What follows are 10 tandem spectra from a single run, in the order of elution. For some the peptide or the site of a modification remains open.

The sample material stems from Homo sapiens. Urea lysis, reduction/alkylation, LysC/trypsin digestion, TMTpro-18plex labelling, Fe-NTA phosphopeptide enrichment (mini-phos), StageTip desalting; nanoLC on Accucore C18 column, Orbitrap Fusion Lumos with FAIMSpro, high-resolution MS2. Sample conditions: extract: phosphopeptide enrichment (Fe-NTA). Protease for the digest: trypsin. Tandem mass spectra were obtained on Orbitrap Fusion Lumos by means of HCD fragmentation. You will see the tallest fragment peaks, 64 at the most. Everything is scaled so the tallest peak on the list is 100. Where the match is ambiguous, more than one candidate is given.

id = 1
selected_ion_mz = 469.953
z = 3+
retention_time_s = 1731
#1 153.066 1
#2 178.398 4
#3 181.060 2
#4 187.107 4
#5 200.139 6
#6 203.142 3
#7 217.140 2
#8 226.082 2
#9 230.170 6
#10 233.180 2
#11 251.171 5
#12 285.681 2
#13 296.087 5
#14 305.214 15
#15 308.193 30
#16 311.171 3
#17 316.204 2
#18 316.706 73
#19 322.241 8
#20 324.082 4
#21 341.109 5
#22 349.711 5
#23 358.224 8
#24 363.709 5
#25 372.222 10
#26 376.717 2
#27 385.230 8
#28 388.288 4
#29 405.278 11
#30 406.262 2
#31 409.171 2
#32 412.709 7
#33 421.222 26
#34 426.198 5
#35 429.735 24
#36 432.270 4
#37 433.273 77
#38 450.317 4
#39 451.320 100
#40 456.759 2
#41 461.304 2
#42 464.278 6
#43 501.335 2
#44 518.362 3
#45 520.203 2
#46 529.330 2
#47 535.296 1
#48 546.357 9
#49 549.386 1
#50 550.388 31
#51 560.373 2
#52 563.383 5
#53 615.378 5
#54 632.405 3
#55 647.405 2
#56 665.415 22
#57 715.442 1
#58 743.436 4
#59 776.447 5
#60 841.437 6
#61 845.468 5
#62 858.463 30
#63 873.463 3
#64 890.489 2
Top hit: [+304.2071]-QIS[-18.0106]QDVK[+304.2071]
Confidence: 0.90
PTMs: a TMTpro tag on the N-terminus, dehydration on S3 and a TMTpro tag on K7; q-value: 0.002; Taxon: Homo sapiens; Residues the ladder does not order: none
Fragment annotation: 451.320 -> y1, 550.388 -> y2, 665.415 -> y3, 433.273 -> b1, 546.357 -> b2, 615.378 -> b3, 743.436 -> b4, 858.463 -> b5, 647.405 -> y3-18, 776.447 -> y4-17, 845.468 -> y5-17, 529.330 -> b2-17, 841.437 -> b5-17, 405.278 -> a1, 518.362 -> a2, 715.442 -> a4, 464.278 -> p-17^3, 311.171 -> int. IS[-18.0106]Q, 426.198 -> int. IS[-18.0106]QD, 305.214 -> whole tag

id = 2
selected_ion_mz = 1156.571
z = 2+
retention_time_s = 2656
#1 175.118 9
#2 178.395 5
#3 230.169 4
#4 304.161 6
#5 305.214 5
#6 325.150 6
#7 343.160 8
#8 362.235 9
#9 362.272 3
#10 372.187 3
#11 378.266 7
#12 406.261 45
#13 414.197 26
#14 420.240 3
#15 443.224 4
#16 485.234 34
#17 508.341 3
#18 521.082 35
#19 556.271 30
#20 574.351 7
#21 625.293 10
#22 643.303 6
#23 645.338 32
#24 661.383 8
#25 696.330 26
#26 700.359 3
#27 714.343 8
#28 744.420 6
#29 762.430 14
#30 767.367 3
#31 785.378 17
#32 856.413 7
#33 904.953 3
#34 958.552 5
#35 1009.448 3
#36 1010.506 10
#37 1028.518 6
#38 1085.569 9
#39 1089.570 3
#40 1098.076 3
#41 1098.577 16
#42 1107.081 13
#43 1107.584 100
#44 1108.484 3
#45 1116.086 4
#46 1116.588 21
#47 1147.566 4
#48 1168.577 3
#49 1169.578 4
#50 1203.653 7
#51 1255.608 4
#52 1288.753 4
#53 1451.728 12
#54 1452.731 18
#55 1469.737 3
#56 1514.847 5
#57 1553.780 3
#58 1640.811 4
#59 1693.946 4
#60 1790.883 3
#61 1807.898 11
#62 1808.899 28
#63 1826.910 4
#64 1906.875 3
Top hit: [+304.2071]-TPASTPVSGTPQAS[+79.9663]PMIER isolated at M+1
Confidence: 0.98
PTMs: a TMTpro tag on the N-terminus and phosphorylation on S14; Taxon: Homo sapiens; Residues the ladder does not order: P2-A3, P6-V7, S8-T10, P11-S14, P15-I17
Fragment annotation: 175.118 -> y1, 304.161 -> y2, 645.338 -> y5, 1108.484 -> y9, 406.261 -> b1, 574.351 -> b3, 661.383 -> b4, 762.430 -> b5, 958.552 -> b7, 1203.653 -> b10, 1010.506 -> y9-98, 1168.577 -> y11-98, 1255.608 -> y12-98, 1451.728 -> y14-98, 1807.898 -> y18-98, 744.420 -> b5-18, 378.266 -> a1, 1107.081 -> p-98^2, 343.160 -> int. SGTP, 305.214 -> whole tag, 1107.584 -> p-98^2 M+1, 1169.578 -> y11-98 M+1, 1452.731 -> y14-98 M+1, 1808.899 -> y18-98 M+1

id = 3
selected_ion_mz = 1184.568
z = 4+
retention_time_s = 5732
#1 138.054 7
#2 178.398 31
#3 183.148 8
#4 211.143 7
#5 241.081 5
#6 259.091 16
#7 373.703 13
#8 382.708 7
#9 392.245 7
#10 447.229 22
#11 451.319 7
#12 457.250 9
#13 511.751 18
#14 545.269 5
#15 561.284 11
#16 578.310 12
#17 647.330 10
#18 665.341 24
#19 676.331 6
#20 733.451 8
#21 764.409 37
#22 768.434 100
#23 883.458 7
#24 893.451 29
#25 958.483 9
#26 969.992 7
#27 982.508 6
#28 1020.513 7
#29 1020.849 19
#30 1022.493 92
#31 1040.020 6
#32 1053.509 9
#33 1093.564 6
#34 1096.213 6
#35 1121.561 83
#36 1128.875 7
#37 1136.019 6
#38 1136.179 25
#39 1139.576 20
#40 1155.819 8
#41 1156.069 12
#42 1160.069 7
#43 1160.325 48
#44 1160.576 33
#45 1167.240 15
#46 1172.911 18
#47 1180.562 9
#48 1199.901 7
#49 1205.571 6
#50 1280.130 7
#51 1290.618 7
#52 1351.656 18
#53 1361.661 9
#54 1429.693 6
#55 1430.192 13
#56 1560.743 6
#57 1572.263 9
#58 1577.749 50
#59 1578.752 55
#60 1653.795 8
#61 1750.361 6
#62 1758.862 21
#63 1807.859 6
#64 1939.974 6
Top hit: [+304.2071]-SGESVEEVPLYGNLHYLQT[+79.9663]GRLSQ[+0.9840]DPEPDQQDPTLGGPAR
Confidence: 0.50
Other possibilities: [+304.2071]-SGESVEEVPLYGNLHYLQ[+0.9840]T[+79.9663]GRLSQDPEPDQQDPTLGGPAR (confidence 0.35)
Taxon: Homo sapiens
Fragment annotation for the first candidate: 457.250 -> y5, 768.434 -> y8, 883.458 -> y9, 1139.576 -> y11, 1351.656 -> y13, 676.331 -> y13^2, 1577.749 -> y15, 1807.859 -> y32^2, 1205.571 -> y32^3, 392.245 -> b1, 578.310 -> b3, 665.341 -> b4, 764.409 -> b5, 893.451 -> b6, 1022.493 -> b7, 1121.561 -> b8, 958.483 -> b15^2, 1040.020 -> b16^2, 1053.509 -> b25^3, 1128.875 -> b27^3, 561.284 -> y11-18^2, 1280.130 -> y24-98^2, 1361.661 -> y25-98^2, 1430.192 -> y26-98^2, 1572.263 -> y29-98^2, 1653.795 -> y30-98^2, 1758.862 -> y32-98^2, 647.330 -> b4-18, 1093.564 -> a8, 1160.069 -> p-98^4, 183.148 -> int. PL-28, 211.143 -> int. PL, 241.081 -> int. EE-18, 259.091 -> int. EE, 545.269 -> int. PLYGN, 1578.752 -> y15 M+1

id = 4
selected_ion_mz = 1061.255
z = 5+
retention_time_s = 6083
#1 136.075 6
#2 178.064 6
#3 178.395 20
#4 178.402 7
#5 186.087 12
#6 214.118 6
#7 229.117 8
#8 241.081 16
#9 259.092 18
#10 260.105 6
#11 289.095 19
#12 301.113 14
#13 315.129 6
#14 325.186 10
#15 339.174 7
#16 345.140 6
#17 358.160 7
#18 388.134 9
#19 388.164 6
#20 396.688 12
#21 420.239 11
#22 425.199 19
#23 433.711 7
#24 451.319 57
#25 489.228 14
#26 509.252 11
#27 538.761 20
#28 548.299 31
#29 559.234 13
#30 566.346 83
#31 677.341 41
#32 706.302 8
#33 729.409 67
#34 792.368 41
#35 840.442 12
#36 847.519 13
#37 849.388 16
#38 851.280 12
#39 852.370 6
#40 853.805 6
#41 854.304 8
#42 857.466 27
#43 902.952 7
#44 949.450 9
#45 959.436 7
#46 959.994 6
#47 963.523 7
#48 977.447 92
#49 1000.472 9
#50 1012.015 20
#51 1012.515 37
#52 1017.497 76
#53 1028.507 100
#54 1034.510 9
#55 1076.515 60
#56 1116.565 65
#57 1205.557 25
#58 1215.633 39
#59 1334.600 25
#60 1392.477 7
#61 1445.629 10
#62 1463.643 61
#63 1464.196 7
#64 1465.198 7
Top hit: [+304.2071]-DGAEDGQVEEEPLNS[+79.9663]EDDVS[+79.9663]DEEGQELFDTENVVVC[+57.0215]QYDK[+304.2071] isolated at M+2
Confidence: 0.50
Other possibilities: [+304.2071]-DGAEDGQVEEEPLNS[+79.9663]EDDVSDEEGQELFDT[+79.9663]ENVVVC[+57.0215]QYDK[+304.2071] isolated at M+2 (confidence 0.20); [+304.2071]-DGAEDGQVEEEPLNSEDDVS[+79.9663]DEEGQELFDT[+79.9663]ENVVVC[+57.0215]QYDK[+304.2071] isolated at M+2 (confidence 0.15)
Taxon: Homo sapiens
Fragment annotation for the first candidate: 451.319 -> y1, 566.346 -> y2, 729.409 -> y3, 857.466 -> y4, 1017.497 -> y5, 509.252 -> y5^2, 1116.565 -> y6, 1215.633 -> y7, 420.239 -> b1, 548.299 -> b3, 677.341 -> b4, 792.368 -> b5, 849.388 -> b6, 977.447 -> b7, 1076.515 -> b8, 1205.557 -> b9, 1334.600 -> b10, 1463.643 -> b11, 840.442 -> y4-17, 1000.472 -> y5-17, 959.436 -> b7-18, 1445.629 -> b11-18, 949.450 -> a7, 186.087 -> int. GQ, 214.118 -> int. NV, 229.117 -> int. VE, 241.081 -> int. EE-18, 259.092 -> int. EE, 260.105 -> int. VC[+57.0215], 289.095 -> int. C[+57.0215]Q, 301.113 -> int. DGQ, 315.129 -> int. EGQ, 325.186 -> int. PLN, 345.140 -> int. TEN, 358.160 -> int. VEE, 388.134 -> int. EEE, 388.164 -> int. VC[+57.0215]Q, 136.075 -> imm Y

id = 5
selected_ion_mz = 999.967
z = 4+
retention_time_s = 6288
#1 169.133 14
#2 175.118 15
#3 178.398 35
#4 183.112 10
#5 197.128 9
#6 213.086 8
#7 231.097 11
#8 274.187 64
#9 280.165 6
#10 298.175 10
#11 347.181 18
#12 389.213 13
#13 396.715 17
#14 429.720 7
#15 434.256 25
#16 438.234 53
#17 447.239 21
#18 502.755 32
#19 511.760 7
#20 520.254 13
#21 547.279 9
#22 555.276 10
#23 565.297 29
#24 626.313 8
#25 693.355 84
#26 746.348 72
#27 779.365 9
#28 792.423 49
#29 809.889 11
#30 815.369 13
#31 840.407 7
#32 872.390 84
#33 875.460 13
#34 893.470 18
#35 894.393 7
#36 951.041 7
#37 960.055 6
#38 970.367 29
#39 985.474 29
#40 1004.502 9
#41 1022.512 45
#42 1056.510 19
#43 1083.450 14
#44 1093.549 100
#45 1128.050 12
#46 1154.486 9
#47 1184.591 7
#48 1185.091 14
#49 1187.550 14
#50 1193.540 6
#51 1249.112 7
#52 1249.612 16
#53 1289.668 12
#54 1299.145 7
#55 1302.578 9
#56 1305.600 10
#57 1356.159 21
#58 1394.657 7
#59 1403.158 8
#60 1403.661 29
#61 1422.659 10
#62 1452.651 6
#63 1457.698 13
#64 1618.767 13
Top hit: [+304.2071]-EMQVTEAPVTQEAVN[+0.9840]GHGALEVDMALGS[+79.9663]PEMDVR isolated at M+1
Confidence: 0.85
PTMs: a TMTpro tag on the N-terminus, deamidation on N15 and phosphorylation on S28; Taxon: Homo sapiens; Residues the ladder does not order: P8-V9, T10-A19, V22-D23, G27-S28, P29-E30
Fragment annotation: 175.118 -> y1, 274.187 -> y2, 389.213 -> y3, 520.254 -> y4, 746.348 -> y6, 970.367 -> y8, 1083.450 -> y9, 1154.486 -> y10, 434.256 -> b1, 565.297 -> b2, 693.355 -> b3, 792.423 -> b4, 893.470 -> b5, 1022.512 -> b6, 1093.549 -> b7, 1289.668 -> b9, 1128.050 -> b19^2, 1184.591 -> b20^2, 1249.112 -> b21^2, 1356.159 -> b23^2, 815.369 -> y7-98, 872.390 -> y8-98, 985.474 -> y9-98, 1056.510 -> y10-98, 1187.550 -> y11-98, 1302.578 -> y12-98, 1403.158 -> y27-98^2, 875.460 -> b5-18, 1004.502 -> b6-18, 169.133 -> int. PV-28, 197.128 -> int. PV, 213.086 -> int. TE-18, 231.097 -> int. TE, 280.165 -> int. PVT-18, 298.175 -> int. PVT, 555.276 -> int. PVTQE, 626.313 -> int. PVTQEA, 1185.091 -> b20^2 M+1, 1249.612 -> b21^2 M+1, 1403.661 -> y27-98^2 M+1

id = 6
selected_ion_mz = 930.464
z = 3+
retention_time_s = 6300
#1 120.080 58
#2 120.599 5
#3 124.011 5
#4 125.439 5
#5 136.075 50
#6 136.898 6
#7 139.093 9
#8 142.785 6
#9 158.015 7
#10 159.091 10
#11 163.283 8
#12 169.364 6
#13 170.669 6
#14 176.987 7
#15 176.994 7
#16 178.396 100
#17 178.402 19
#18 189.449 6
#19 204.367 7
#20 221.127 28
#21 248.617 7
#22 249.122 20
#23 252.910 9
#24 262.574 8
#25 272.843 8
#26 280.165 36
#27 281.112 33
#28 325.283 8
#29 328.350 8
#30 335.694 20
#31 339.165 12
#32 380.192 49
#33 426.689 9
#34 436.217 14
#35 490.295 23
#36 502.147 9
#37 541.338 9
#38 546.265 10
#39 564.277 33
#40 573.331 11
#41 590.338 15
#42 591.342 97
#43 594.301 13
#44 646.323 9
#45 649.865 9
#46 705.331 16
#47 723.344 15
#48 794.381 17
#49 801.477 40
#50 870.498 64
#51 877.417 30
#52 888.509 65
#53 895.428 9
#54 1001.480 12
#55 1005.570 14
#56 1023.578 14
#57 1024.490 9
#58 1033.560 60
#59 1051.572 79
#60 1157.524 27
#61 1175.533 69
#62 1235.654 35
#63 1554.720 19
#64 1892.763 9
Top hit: [+304.2071]-GGATPLSYPSPGPQPPGPSWTATFD
Confidence: 0.90
PTMs: a TMTpro tag on the N-terminus; Taxon: Homo sapiens; Residues the ladder does not order: G1-A3, P5-L6, P9-S10, P11-Q14, P15-T23, F24-D25
Fragment annotation: 281.112 -> y2, 1175.533 -> y11, 1554.720 -> y15, 490.295 -> b3, 591.342 -> b4, 801.477 -> b6, 888.509 -> b7, 1051.572 -> b8, 1235.654 -> b10, 1157.524 -> y11-18, 573.331 -> b4-18, 870.498 -> b7-18, 1033.560 -> b8-18, 1023.578 -> a8, 221.127 -> int. TF-28, 249.122 -> int. TF, 339.165 -> int. PSPG, 380.192 -> int. PGPQ, 436.217 -> int. PSPGP, 564.277 -> int. PSPGPQ, 120.080 -> imm F, 136.075 -> imm Y, 159.091 -> imm W

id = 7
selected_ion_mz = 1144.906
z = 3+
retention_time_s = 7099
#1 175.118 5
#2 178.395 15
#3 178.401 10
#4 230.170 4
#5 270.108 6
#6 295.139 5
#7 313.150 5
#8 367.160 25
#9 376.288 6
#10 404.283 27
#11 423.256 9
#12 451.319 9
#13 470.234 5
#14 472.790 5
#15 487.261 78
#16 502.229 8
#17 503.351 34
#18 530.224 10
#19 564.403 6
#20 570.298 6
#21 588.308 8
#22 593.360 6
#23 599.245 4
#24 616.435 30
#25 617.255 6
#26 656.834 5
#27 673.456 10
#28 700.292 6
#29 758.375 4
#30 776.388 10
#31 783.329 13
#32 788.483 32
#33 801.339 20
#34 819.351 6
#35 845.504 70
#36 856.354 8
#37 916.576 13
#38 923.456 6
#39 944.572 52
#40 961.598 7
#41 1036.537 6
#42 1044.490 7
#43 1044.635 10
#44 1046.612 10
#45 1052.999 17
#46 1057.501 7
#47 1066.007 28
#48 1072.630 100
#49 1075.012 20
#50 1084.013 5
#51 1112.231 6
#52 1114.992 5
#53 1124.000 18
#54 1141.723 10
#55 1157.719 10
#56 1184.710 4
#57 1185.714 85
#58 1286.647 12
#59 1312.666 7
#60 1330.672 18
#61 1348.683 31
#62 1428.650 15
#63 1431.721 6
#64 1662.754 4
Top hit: [+304.2071]-VVLGDGVQLPPGDYSTT[+79.9663]PGGTLFSTTPGGTR isolated at M+1
Confidence: 0.50
Other possibilities: [+304.2071]-VVLGDGVQLPPGDYSTTPGGT[+79.9663]LFSTTPGGTR isolated at M+1 (confidence 0.40); [+304.2071]-VVLGDGVQLPPGDYS[+79.9663]TTPGGTLFSTTPGGTR isolated at M+1 (confidence 0.05)
Taxon: Homo sapiens
Fragment annotation for the first candidate: 175.118 -> y1, 487.261 -> y5, 588.308 -> y6, 776.388 -> y8, 923.456 -> y9, 1036.537 -> y10, 1348.683 -> y14, 1124.000 -> y22^2, 404.283 -> b1, 503.351 -> b2, 616.435 -> b3, 673.456 -> b4, 788.483 -> b5, 845.504 -> b6, 944.572 -> b7, 1072.630 -> b8, 1185.714 -> b9, 470.234 -> y5-17, 570.298 -> y6-18, 758.375 -> y8-18, 1330.672 -> y14-18, 1431.721 -> y15-98, 1075.012 -> y22-98^2, 1114.992 -> y22-18^2, 376.288 -> a1, 916.576 -> a7, 1044.635 -> a8, 1157.719 -> a9, 270.108 -> int. PGD, 313.150 -> int. PGGT, 367.160 -> int. PPGD, 530.224 -> int. PPGDY, 617.255 -> int. PPGDYS

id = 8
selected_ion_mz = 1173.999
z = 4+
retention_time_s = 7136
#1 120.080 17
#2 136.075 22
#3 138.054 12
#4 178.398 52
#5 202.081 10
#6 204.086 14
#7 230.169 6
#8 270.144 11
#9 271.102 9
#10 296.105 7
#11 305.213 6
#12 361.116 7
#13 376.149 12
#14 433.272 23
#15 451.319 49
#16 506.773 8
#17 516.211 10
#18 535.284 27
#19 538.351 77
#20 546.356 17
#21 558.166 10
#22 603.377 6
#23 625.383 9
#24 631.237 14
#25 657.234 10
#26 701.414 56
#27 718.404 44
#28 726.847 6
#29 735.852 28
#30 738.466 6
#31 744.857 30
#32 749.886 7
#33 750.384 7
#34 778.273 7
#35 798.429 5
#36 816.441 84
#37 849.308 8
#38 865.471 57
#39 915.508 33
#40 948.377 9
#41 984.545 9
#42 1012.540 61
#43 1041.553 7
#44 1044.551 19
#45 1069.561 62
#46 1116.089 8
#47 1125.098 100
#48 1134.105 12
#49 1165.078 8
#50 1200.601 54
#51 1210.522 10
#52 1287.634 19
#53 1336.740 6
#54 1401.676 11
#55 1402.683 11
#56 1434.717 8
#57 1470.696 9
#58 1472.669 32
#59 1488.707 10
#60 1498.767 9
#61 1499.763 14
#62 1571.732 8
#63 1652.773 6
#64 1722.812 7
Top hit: [+304.2071]-QLGDFFGMSNSYAEC[+57.0215]YPATM[+15.9949]DDMAVDS[+79.9663]DEEVDYSK[+304.2071] isolated at M+1
Confidence: 0.55
Other possibilities: [+304.2071]-QLGDFFGMSNSYAEC[+57.0215]YPATMDDM[+15.9949]AVDS[+79.9663]DEEVDYSK[+304.2071] isolated at M+1 (confidence 0.45)
Taxon: Homo sapiens
Fragment annotation for the first candidate: 451.319 -> y1, 538.351 -> y2, 701.414 -> y3, 816.441 -> y4, 915.508 -> y5, 1044.551 -> y6, 433.272 -> b1, 546.356 -> b2, 603.377 -> b3, 718.404 -> b4, 865.471 -> b5, 1012.540 -> b6, 1069.561 -> b7, 1200.601 -> b8, 1287.634 -> b9, 1401.676 -> b10, 1488.707 -> b11, 1722.812 -> b13, 798.429 -> y4-18, 1472.669 -> y10-98, 1571.732 -> y11-98, 1210.522 -> y19-98^2, 1470.696 -> b11-18, 984.545 -> a6, 202.081 -> int. SN, 270.144 -> int. PAT, 361.116 -> int. AEC[+57.0215], 120.080 -> imm F, 136.075 -> imm Y, 305.213 -> whole tag, 1402.683 -> b10 M+1

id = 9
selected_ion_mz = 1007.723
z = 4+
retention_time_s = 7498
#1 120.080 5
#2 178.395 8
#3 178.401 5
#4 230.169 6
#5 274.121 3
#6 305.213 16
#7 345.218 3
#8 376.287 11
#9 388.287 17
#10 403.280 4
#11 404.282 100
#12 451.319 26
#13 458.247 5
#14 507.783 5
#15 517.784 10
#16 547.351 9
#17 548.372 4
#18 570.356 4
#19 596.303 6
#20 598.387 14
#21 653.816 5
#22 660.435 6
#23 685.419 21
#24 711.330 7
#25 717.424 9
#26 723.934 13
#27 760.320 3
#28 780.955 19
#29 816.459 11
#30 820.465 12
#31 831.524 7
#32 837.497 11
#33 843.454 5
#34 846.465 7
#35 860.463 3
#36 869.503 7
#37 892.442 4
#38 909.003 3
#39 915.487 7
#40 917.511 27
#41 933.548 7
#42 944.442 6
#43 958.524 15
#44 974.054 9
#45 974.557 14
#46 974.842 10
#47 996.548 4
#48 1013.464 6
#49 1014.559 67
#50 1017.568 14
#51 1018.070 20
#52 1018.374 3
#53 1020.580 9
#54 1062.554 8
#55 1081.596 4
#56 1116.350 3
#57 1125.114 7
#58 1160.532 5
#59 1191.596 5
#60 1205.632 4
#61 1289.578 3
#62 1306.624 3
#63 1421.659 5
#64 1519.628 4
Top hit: [+304.2071]-VPS[+79.9663]FES[+79.9663]FEDDC[+57.0215]SQSLC[+57.0215]LNK[+304.2071]PTMSFK[+304.2071] isolated at M+2
Confidence: 0.99
PTMs: a TMTpro tag on the N-terminus, phosphorylation on S3, phosphorylation on S6, carbamidomethylation on C11, carbamidomethylation on C16, a TMTpro tag on K19 and a TMTpro tag on K25; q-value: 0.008; Taxon: Homo sapiens; Residues the ladder does not order: P2-E5, S6-C11, L15-C16
Fragment annotation: 451.319 -> y1, 598.387 -> y2, 685.419 -> y3, 816.459 -> y4, 917.511 -> y5, 1014.559 -> y6, 507.783 -> y6^2, 723.934 -> y7^2, 780.955 -> y8^2, 837.497 -> y9^2, 974.054 -> y11^2, 1017.568 -> y12^2, 1081.596 -> y13^2, 1125.114 -> y14^2, 404.282 -> b1, 944.442 -> b5, 996.548 -> y6-18, 909.003 -> y10-17^2, 570.356 -> b3-98, 717.424 -> b4-98, 846.465 -> b5-98, 1013.464 -> b6-98, 1160.532 -> b7-98, 1289.578 -> b8-98, 1519.628 -> b10-98, 376.287 -> a1, 274.121 -> int. LC[+57.0215], 547.351 -> int. NK[+304.2071], 660.435 -> int. LNK[+304.2071], 820.465 -> int. C[+57.0215]LNK[+304.2071], 120.080 -> imm F, 305.213 -> whole tag, 974.557 -> y11^2 M+1, 1018.070 -> y12^2 M+1

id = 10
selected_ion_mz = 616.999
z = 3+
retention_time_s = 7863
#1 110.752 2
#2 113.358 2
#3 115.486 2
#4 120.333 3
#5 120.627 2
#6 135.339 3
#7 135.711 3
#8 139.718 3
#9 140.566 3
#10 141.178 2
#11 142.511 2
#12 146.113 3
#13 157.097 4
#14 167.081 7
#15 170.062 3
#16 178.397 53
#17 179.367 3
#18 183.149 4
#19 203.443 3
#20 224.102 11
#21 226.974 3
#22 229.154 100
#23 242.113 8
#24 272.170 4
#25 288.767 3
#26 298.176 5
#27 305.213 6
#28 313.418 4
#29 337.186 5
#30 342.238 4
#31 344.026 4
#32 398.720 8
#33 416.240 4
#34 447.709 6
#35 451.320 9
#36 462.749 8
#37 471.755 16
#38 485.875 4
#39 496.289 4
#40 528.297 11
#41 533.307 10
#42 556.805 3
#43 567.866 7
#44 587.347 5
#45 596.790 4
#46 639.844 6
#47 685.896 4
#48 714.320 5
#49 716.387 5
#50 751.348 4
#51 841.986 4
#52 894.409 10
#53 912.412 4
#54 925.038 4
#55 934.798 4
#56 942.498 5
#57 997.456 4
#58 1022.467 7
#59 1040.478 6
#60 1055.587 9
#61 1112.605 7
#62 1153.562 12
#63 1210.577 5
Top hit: unidentified